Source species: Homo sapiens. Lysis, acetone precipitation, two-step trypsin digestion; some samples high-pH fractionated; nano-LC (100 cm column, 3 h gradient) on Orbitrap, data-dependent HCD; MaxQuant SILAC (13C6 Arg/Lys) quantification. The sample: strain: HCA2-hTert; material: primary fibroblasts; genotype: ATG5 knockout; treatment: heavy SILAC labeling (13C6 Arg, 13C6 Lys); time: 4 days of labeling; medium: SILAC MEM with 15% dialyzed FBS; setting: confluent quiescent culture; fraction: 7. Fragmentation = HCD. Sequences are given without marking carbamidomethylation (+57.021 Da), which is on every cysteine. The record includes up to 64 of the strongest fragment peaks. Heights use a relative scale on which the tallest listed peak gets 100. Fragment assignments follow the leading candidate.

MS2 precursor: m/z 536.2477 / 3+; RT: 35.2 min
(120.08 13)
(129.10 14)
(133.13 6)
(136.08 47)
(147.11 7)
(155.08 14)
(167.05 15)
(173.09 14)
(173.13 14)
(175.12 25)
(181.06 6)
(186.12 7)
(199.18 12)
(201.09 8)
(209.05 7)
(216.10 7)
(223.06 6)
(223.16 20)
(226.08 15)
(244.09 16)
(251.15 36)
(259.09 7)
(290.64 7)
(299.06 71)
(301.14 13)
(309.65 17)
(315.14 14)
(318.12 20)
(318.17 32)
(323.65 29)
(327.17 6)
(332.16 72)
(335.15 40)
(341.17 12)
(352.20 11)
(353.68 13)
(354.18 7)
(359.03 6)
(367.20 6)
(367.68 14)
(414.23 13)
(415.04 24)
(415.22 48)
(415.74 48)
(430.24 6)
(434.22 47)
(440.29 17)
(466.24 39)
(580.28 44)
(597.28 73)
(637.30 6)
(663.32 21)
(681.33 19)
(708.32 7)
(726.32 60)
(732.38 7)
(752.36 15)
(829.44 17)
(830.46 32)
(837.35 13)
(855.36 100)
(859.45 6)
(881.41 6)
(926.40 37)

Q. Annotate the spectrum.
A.
ion	m/z
y1	175.12
y2	335.15
y3	434.22
y4	597.28
y5	726.32
y6	855.36
y7	926.40
b2	251.15
b3	352.20
b4	466.24
b5	580.28
b5^2+	290.64
b6	681.33
b6^2+	341.17
b7	752.36
b8	881.41
y2-NH3	318.12
y5-H2O	708.32
y6-H2O	837.35
b6-H2O	663.32
b6-H2O^2+	332.16
b7-H2O^2+	367.68
a2	223.16
int TA-H2O	155.08
int TA	173.09
int AE	201.09
int TN	216.10
int EE	259.09
imm. Y	136.08

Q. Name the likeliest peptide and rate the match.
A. HITNNTAEEYVCR (99%)